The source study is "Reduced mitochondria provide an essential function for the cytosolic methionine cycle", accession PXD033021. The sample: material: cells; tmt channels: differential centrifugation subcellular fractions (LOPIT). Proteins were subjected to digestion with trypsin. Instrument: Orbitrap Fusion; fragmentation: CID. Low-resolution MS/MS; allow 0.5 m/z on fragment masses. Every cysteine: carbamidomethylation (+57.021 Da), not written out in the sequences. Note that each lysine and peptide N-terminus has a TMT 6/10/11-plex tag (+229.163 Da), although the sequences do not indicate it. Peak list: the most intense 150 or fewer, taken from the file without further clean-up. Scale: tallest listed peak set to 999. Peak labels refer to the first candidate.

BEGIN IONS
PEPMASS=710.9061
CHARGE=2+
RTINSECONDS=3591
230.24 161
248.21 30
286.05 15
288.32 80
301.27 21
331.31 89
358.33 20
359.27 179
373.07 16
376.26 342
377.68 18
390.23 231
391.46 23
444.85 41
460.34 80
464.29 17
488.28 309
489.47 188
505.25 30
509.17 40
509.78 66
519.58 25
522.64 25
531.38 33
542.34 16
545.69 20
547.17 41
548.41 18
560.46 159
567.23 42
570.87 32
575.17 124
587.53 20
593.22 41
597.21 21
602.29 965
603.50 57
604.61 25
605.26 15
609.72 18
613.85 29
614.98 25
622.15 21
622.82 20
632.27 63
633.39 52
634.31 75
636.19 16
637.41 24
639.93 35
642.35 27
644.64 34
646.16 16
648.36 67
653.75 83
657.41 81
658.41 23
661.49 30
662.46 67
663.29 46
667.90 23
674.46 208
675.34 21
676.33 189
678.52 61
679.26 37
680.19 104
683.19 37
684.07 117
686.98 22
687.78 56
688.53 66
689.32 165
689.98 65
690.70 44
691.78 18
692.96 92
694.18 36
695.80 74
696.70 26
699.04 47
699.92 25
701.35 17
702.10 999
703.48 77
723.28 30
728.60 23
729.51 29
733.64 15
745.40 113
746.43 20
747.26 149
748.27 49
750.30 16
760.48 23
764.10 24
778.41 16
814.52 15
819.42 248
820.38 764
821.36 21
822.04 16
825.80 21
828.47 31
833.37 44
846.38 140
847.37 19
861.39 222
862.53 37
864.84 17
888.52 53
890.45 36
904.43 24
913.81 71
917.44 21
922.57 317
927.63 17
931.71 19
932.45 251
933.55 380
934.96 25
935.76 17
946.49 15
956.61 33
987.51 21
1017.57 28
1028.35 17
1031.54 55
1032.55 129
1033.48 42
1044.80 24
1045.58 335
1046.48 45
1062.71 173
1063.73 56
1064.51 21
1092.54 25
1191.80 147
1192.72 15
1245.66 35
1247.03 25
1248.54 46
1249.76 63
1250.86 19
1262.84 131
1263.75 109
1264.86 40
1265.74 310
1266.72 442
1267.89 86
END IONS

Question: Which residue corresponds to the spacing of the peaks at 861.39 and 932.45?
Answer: The spacing of 71.06 matches alanine (A), whose residue mass is 71.04.

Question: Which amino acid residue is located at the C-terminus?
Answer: Lysine, symbol K.

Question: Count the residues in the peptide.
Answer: The peptide has 9 residues.

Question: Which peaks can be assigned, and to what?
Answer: 376.26 -> y1 +K; 560.46 -> y3 +AL; 674.46 -> y4 +N; 745.40 -> y5 +A; 933.55 -> y7 +ST; 1062.71 -> y8 +E; 359.27 -> b1 +E; 488.28 -> b2 +E; 575.17 -> b3 +S; 676.33 -> b4 +T; 747.26 -> b5 +A; 861.39 -> b6 +N; 932.45 -> b7 +A; 1045.58 -> b8 +L; 657.41 -> y4-NH3; 331.31 -> a1; 460.34 -> a2; 648.36 -> a4; 1017.57 -> a8; 702.10 -> p-H2O++; 675.34 -> y4 M+1; 746.43 -> y5 M+1; 748.27 -> b5 M+1; 862.53 -> b6 M+1; 1046.48 -> b8 M+1; 1063.73 -> y8 M+1

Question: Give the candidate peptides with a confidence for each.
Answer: EESTANALK
Reliability: very high, 99%
Other possibilities: none close

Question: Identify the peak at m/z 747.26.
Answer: At m/z 747.26: b5, corresponding to the first 5 residues (EESTA), charge 1+.

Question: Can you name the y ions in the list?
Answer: y1, y3, y4, y5, y7 and y8.

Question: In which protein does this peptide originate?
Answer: Small subunit ribosomal protein S14e (PAPYR_1246, A0ABQ9YMN4), residues 19 to 27.